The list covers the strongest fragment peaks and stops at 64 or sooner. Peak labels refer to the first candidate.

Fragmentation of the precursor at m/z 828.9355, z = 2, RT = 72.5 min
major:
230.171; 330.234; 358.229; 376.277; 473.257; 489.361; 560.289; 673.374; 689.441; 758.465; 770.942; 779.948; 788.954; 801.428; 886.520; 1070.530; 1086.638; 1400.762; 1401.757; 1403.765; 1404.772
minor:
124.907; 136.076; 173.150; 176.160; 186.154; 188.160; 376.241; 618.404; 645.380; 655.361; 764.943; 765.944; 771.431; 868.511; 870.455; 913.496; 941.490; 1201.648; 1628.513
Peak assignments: y1 +K(tmt) at 376.277, y2 +L at 489.361, y3 +E at 618.404, y4 +A at 689.441, b1 +(tmt)-Q at 358.229, b2 +D at 473.257, b3 +S at 560.289, b4 +I at 673.374, b5 +Q at 801.428, y5-H3PO4 at 758.465, y6-H3PO4 at 886.520, y8-H3PO4 at 1086.638, b4-H2O at 655.361, b6-H3PO4 at 870.455, b7-H3PO4 at 941.490, b8-H3PO4 at 1070.530, a1 at 330.234, a4 at 645.380, p-H3PO4++ at 779.948, tag ion at 230.171
Sequence: (tmt)-QDSIQS(ph)AELK(tmt), confident
Modifications: a TMT 6/10/11-plex tag on the N-terminus, phosphorylation on S6 and a TMT 6/10/11-plex tag on K10 | Molecular formula: C62[13C]8H120N15[15N]2O26P | Mass error: +1.6 ppm | Matched intensity: 72% | Bond coverage: 9 of 9 | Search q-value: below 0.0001 | Observed mass: 1655.856 Da | Residues whose order the peaks leave open: none

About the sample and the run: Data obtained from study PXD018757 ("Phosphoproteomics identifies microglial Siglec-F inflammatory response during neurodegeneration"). The sample originates from Mus musculus. The sample: method: TMT labelled, phosphopeptide enrichment, LC-MS/MS. Proteolysis: trypsin. Fragmentation | HCD.